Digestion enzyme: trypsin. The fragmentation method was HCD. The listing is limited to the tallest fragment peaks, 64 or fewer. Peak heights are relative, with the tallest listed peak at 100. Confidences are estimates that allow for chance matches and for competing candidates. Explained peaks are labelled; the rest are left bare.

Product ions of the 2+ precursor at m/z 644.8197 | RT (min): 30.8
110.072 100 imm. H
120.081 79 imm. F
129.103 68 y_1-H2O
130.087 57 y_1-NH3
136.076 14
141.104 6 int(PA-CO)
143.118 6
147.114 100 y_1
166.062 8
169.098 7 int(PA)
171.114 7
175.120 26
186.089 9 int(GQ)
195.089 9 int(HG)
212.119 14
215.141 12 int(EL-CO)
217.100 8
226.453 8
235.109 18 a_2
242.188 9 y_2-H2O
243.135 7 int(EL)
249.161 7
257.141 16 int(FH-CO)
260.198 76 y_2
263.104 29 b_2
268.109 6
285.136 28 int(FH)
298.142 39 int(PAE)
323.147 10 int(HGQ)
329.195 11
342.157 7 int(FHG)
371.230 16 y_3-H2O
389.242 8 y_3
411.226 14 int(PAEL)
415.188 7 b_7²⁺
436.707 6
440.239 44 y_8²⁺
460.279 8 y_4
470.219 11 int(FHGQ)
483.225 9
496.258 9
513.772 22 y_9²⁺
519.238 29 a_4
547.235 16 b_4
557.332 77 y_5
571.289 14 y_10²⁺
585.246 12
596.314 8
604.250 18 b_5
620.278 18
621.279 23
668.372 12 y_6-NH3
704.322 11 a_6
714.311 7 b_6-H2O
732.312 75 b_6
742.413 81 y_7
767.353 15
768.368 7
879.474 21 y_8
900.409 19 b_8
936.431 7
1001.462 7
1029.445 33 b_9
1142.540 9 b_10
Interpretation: FDFHGQPAELK
Posterior probability: 99%
Other contenders: -
Molecular formula: C60H85N15O17
Calculated monoisotopic mass: 1287.6248 Da
Precursor error: +0.0 ppm
Intensity explained: 84%
Bond coverage: 10 of 10
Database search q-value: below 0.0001
Neutral mass: 1287.625 Da
Residues whose order the peaks leave open: none